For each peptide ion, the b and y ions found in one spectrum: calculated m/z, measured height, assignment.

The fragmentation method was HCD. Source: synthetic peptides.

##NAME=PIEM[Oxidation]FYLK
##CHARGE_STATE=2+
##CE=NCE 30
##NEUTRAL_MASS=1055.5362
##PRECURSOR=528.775
147.113;4199 <y(1)>
211.144;4199 <b(2)>
260.197;2000 <y(2)>
340.187;1300 <b(3)>
423.260;1200 <y(3)>
480.249;300 <y(7)++>
487.222;1200 <b(4)>
570.329;900 <y(4)>
634.291;2100 <b(5)>
717.364;1600 <y(5)>
797.354;1899 <b(6)>
846.407;10000 <y(6)>
910.438;600 <b(7)>
959.491;4800 <y(7)>
END

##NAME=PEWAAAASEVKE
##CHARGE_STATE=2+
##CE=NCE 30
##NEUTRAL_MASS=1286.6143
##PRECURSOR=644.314
148.060;1100 <y(1)>
227.103;10000 <b(2)>
276.155;4299 <y(2)>
375.224;1600 <y(3)>
413.182;3601 <b(3)>
484.219;2500 <b(4)>
504.266;400 <y(4)>
531.267;300 <y(10)++>
555.256;1700 <b(5)>
591.298;1500 <y(5)>
662.336;1700 <y(6)>
697.330;1100 <b(7)>
733.373;2700 <y(7)>
784.362;300 <b(8)>
804.410;3601 <y(8)>
875.447;3701 <y(9)>
913.405;800 <b(9)>
1012.473;600 <b(10)>
1061.526;5400 <y(10)>
1190.569;1600 <y(11)>
END

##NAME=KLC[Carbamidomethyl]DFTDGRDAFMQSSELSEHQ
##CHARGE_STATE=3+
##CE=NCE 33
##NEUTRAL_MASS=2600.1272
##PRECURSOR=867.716
147.076;10000 <y(1)>
242.186;1268 <b(2)>
284.135;8590 <y(2)>
402.217;704 <b(3)>
413.178;1127 <y(3)>
500.210;2816 <y(4)>
517.244;1127 <b(4)>
613.294;1127 <y(5)>
640.290;423 <b(11)++>
664.312;423 <b(5)>
713.825;1127 <b(12)++>
742.337;704 <y(6)>
765.360;564 <b(6)>
779.345;1127 <b(13)++>
829.369;704 <y(7)>
843.374;986 <b(14)++>
861.381;2675 <y(15)++>
880.387;1549 <b(7)>
886.890;564 <b(15)++>
916.401;1690 <y(8)>
930.406;423 <b(16)++>
969.418;564 <y(17)++>
994.927;986 <b(17)++>
1042.953;1127 <y(18)++>
1051.469;423 <b(18)++>
1100.466;986 <y(19)++>
1159.507;564 <b(20)++>
1180.481;1690 <y(20)++>
END

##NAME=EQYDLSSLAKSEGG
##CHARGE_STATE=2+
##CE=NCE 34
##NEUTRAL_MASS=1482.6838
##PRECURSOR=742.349
133.061;1724 <y(2)>
258.108;9136 <b(2)>
262.103;345 <y(3)>
349.135;1379 <y(4)>
421.172;862 <b(3)>
477.230;10000 <y(5)>
536.199;690 <b(4)>
548.267;7070 <y(6)>
649.283;517 <b(5)>
661.352;2585 <y(7)>
748.384;2932 <y(8)>
835.416;6206 <y(9)>
948.500;2241 <y(10)>
1063.527;2759 <y(11)>
1226.590;2585 <y(12)>
END

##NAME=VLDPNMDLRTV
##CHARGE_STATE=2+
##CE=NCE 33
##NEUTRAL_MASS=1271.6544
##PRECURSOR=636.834
118.086;300 <y(1)>
213.160;1899 <b(2)>
219.134;300 <y(2)>
328.187;1300 <b(3)>
375.235;600 <y(3)>
473.245;3301 <y(8)++>
488.319;3401 <y(4)>
530.758;400 <y(9)++>
603.346;2000 <y(5)>
734.387;2200 <y(6)>
848.429;2200 <y(7)>
945.482;10000 <y(8)>
1060.509;3501 <y(9)>
END

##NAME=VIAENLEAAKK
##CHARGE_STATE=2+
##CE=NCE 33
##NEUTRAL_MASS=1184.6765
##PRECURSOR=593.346
147.113;1100 <y(1)>
213.160;3401 <b(2)>
275.208;800 <y(2)>
284.197;800 <b(3)>
346.245;800 <y(3)>
417.282;1400 <y(4)>
451.751;300 <y(8)++>
487.269;1000 <y(9)++>
543.811;600 <y(10)++>
546.325;1000 <y(5)>
659.409;700 <y(6)>
773.452;2300 <y(7)>
902.494;2200 <y(8)>
973.531;10000 <y(9)>
1086.615;700 <y(10)>
END

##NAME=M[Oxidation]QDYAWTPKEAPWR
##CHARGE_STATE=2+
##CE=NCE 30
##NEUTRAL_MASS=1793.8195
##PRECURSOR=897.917
175.119;1300 <y(1)>
276.101;1300 <b(2)>
391.128;1801 <b(3)>
458.251;1899 <y(3)>
529.288;3601 <y(4)>
554.192;1000 <b(4)>
625.229;600 <b(5)>
658.331;1200 <y(5)>
702.857;1000 <y(11)++>
824.399;400 <y(13)++>
883.478;10000 <y(7)>
912.356;500 <b(7)>
984.526;4900 <y(8)>
1170.605;3899 <y(9)>
1241.643;1500 <y(10)>
1519.733;900 <y(12)>
END

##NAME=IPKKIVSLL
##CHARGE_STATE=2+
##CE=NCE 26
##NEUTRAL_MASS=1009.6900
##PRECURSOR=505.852
132.102;600 <y(1)>
211.144;500 <b(2)>
245.186;500 <y(2)>
332.218;200 <y(3)>
339.239;100 <b(3)>
383.763;2300 <b(7)++>
400.784;700 <y(7)++>
440.305;2900 <b(8)++>
449.310;10000 <y(8)++>
467.334;100 <b(4)>
580.418;200 <b(5)>
672.465;400 <y(6)>
679.487;700 <b(6)>
766.519;1500 <b(7)>
800.560;900 <y(7)>
879.603;700 <b(8)>
897.613;1700 <y(8)>
END